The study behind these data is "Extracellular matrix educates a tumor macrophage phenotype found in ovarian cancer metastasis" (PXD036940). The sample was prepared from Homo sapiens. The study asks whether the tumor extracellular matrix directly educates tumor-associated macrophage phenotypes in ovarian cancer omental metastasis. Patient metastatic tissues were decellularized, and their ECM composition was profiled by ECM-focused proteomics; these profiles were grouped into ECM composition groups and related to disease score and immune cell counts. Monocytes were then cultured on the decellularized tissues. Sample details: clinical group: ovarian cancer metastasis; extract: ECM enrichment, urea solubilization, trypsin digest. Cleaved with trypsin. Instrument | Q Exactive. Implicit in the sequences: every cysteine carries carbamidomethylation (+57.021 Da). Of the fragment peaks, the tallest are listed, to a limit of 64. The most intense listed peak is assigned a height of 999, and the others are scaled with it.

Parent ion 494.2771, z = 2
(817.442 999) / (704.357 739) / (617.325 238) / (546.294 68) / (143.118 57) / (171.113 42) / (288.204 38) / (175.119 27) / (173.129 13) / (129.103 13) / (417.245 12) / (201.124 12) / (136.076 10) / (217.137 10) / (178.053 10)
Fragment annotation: 175.119 = y1 +R; 288.204 = y2 +L; 417.245 = y3 +Q[+0.9840]; 546.294 = y4 +E; 617.325 = y5 +A; 704.357 = y6 +S; 817.442 = y7 +L; 171.113 = b2 +AV; 143.118 = a2; 173.129 = int. LS-CO; 201.124 = int. LS
Suggested sequence: AVLSAEQ[+0.9840]LR
Conf.: very high
Modifications: deamidation on Q7; Molecular formula: C42H74N12O15; Mass error: -0.0 ppm; Protein: Serpin H1 (SERPINH1, P50454); Position in protein: 95-103; Organism: Homo sapiens